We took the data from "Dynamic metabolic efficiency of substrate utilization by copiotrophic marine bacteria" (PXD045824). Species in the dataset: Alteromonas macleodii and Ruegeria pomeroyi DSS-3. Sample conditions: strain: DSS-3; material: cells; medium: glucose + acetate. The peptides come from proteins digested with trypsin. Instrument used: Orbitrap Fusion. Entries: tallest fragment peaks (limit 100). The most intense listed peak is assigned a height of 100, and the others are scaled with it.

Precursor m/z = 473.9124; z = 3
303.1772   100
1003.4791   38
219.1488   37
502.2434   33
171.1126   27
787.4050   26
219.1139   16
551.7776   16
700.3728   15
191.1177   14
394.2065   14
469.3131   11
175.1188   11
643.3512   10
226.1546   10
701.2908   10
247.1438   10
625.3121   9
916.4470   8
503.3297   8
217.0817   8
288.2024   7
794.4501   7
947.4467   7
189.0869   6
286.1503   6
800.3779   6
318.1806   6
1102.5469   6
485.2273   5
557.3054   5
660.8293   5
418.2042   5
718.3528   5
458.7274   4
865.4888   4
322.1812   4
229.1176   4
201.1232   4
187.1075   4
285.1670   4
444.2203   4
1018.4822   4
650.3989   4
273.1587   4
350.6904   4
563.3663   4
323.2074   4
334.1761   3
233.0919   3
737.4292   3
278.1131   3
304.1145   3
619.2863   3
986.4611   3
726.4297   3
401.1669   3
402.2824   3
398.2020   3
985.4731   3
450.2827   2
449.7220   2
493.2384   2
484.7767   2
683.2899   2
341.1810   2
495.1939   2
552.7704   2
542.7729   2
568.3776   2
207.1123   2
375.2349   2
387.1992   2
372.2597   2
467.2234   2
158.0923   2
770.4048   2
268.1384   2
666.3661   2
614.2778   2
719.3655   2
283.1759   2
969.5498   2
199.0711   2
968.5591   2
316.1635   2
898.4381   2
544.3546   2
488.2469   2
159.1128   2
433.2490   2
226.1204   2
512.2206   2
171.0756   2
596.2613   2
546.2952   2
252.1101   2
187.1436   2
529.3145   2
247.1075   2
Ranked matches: {"VAFVSESGPKDQR": "very high, 99%"}
Mods: none
Chemical formula: C61H98N18O21
Calculated mass: 1418.7154 Da
Matched intensity: 73%
Backbone bonds with an ion: 12 of 12
Fragment matches: y1 175.12, y2 303.18, y3 418.20, y4 546.30, y5 643.35, y5(2+) 322.18, y6 700.37, y6(2+) 350.69, y7 787.41, y7(2+) 394.21, y8 916.45, y8(2+) 458.73, y9 1003.48, y9(2+) 502.24, y10 1102.55, y10(2+) 551.78, y11(2+) 625.31, y12(2+) 660.83, b2 171.11, b3 318.18, y1-17 158.09, y2-18 285.17, y2-17 286.15, y8-18 898.44, y8-18(2+) 449.72, y9-18 985.47, y9-17 986.46, y9-18(2+) 493.24, y10-18(2+) 542.77, VS-28 internal 159.11, VS internal 187.11, SE-28 internal 189.09, AF-28 internal 191.12, SE-18 internal 199.07, SE internal 217.08, AF internal 219.11, FV-28 internal 219.15, PK internal 226.15, FV internal 247.14, GPK internal 283.18, SES internal 304.11, FVS-18 internal 316.16, FVS internal 334.18, PKD internal 341.18, GPKD internal 398.20
Probable second peptide in the scan: HNNEQAYLFRK (3+), giving b2 252.11, y3 450.28, b4 495.19, y4 563.37, y5 726.43